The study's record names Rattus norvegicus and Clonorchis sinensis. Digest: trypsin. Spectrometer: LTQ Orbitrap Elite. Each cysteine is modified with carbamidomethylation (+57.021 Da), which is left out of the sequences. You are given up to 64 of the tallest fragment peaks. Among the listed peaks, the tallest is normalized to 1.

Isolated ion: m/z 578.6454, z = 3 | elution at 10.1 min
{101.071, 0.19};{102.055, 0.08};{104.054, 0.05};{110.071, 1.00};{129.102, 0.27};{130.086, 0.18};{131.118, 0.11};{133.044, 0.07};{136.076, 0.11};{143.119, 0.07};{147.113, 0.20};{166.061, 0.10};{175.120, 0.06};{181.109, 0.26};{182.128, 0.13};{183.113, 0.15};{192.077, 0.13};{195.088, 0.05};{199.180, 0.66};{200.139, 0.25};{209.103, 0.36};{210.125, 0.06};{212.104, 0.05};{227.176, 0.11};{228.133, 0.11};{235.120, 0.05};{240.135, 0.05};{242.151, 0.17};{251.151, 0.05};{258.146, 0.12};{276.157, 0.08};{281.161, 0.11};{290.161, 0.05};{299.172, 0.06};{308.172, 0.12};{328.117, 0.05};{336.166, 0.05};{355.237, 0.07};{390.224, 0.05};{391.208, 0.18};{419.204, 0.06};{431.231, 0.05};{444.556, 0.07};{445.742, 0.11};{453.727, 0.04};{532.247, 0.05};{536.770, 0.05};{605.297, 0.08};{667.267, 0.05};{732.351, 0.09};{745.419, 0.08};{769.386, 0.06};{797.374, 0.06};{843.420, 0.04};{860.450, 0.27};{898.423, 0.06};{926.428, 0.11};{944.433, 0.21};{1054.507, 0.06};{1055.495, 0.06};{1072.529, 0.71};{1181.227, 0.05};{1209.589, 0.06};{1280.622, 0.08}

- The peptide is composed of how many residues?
  Peptide length = 15 residues.

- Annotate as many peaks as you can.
    147.113 y1
  276.157 y2
  745.419 y6
  860.450 y7
  1072.529 y9
  536.770 y9 2+
  1209.589 y10
  605.297 y10 2+
  1280.622 y11
  227.176 b2
  355.237 b3
  129.102 y1-H2O
  130.086 y1-NH3
  258.146 y2-H2O
  843.420 y7-NH3
  1054.507 y9-H2O
  1055.495 y9-NH3
  199.180 a2
  181.109 int. AH-CO
  200.139 int. QV-CO
  209.103 int. AH
  228.133 int. QV
  235.120 int. HP
  242.151 int. IQ
  299.172 int. QVA
  308.172 int. VAH
  328.117 int. PDD
  101.071 imm Q
  102.055 imm E
  110.071 imm H

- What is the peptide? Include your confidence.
  #1 LIQVAHPDDREALEK [99%]

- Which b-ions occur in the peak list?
  b2 and b3.

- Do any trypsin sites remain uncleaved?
  No cut occurred after R10, so the count is 1.

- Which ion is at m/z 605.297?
  The annotation at m/z 605.297 is y10 2+, which stands for the last 10 residues (HPDDREALEK), charge 2+.